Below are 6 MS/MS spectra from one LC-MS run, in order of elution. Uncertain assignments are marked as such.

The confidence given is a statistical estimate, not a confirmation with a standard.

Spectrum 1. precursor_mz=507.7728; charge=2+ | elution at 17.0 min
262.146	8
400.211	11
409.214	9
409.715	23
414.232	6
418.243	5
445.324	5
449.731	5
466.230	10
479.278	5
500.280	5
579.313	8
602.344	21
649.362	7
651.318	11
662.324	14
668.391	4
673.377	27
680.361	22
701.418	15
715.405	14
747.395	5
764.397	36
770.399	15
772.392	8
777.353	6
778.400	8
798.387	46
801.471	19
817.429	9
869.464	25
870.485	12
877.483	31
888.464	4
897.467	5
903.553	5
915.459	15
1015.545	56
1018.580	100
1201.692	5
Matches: {"HIDREFVV": "confident, 99%"}
Calculated monoisotopic mass: 1013.5294 Da; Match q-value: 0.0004; Protein match: Ceruloplasmin (CP, P00450)
Annotated peaks:
mz,ion
649.362,y5
651.318,b5
764.397,y6
770.399,a6
798.387,b6
869.464,a7
877.483,y7
897.467,b7

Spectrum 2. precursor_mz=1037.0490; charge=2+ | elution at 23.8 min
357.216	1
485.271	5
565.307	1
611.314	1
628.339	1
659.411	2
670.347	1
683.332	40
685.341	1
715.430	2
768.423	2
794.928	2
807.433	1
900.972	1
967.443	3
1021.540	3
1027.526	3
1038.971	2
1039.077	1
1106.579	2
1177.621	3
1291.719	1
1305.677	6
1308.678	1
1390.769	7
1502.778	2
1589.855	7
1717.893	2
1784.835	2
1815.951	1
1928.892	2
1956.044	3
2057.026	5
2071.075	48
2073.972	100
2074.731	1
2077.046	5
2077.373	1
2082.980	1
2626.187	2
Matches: {"(cam)-TVVQPSVGAAAGPVVPPC(cam)PGR": "tentative, 40%"}
Annotated peaks:
mz,ion
357.216,b3
485.271,b4
565.307,b5-NH3
683.332,y6
768.423,b7
794.928,y17²⁺
807.433,b8-H2O
1021.540,b11-NH3
1106.579,y11
1177.621,y12
1291.719,b14
1305.677,y14
1390.769,b15
1815.951,y19

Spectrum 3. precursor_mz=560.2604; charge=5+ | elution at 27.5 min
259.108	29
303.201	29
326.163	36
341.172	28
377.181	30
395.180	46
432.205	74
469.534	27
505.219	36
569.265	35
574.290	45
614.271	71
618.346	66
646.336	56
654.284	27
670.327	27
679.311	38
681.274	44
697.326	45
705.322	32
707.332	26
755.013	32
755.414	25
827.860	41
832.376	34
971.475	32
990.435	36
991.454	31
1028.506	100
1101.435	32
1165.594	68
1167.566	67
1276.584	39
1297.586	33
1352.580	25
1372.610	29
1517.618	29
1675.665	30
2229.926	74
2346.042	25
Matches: {"LFQFHFHWGSTN(deam)EHGSEHTVDGVK": "fairly confident, 85%"}
Calculated monoisotopic mass: 2796.2681 Da; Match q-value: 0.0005; Protein match: Carbonic anhydrase 1 (CA1, P00915)
Annotated peaks:
mz,ion
303.201,y3
432.205,y12³⁺
569.265,int. FHFH
614.271,y17³⁺
618.346,y6
705.322,y13²⁺
755.414,y7
827.860,y16²⁺
832.376,b21³⁺
971.475,y9
1028.506,y10
1276.584,y12-H2O

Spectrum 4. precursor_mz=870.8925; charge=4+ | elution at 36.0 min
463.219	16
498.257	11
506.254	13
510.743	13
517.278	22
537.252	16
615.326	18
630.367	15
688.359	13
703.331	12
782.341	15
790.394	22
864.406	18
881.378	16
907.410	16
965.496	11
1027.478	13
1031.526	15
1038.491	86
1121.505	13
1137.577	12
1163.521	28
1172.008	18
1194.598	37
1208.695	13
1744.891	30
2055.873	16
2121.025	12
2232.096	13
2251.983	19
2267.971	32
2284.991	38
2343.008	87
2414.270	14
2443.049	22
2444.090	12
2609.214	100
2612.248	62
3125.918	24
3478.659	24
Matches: unidentified

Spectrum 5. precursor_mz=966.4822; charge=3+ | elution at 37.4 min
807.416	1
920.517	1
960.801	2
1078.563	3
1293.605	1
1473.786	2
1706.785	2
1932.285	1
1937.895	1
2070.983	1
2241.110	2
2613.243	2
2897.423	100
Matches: {"ADALTNAVAHVDDMPNALSALSDLHAHK": "fairly confident, 90%"}
Calculated monoisotopic mass: 2896.4138 Da; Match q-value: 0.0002; Protein match: Hemoglobin subunit alpha (HBA1, P69905)
Annotated peaks:
mz,ion
807.416,y7
960.801,p-NH3³⁺
1078.563,y10
1293.605,b13
1473.786,y14
1706.785,b17
2070.983,y19
2241.110,y21
2897.423,p

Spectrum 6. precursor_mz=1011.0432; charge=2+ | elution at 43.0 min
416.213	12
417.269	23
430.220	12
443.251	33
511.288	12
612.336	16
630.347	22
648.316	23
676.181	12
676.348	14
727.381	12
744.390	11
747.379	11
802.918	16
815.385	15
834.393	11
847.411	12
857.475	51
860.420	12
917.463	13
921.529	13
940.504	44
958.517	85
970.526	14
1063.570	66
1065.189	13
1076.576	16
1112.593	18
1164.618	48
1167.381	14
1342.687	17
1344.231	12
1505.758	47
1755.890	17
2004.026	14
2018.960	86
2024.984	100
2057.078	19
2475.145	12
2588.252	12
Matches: {"NSITLTNLTPGTEYVVSIV": "confident, 99%"}
Calculated monoisotopic mass: 2020.0728 Da; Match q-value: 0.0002; Protein match: Fibronectin (FN1, P02751)
Annotated peaks:
mz,ion
416.213,b4
417.269,y4
511.288,b5-H2O
612.336,b6-H2O
630.347,b6
744.390,b7
857.475,b8
940.504,b9-H2O
958.517,b9
1063.570,y10
1112.593,b11
1164.618,y11
1342.687,b13
1505.758,b14

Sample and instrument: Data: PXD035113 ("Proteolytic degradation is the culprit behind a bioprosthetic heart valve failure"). The material is from Homo sapiens. Leaflet tissue homogenised in T-PER with protease inhibitors, acetone precipitation, urea, DTT/iodoacetamide, trypsin digestion, C18 ZipTip desalting; nanoUHPLC C18 (Bruker Fifteen column), timsTOF Pro DDA-PASEF, positive mode. The proteins had been digested by trypsin.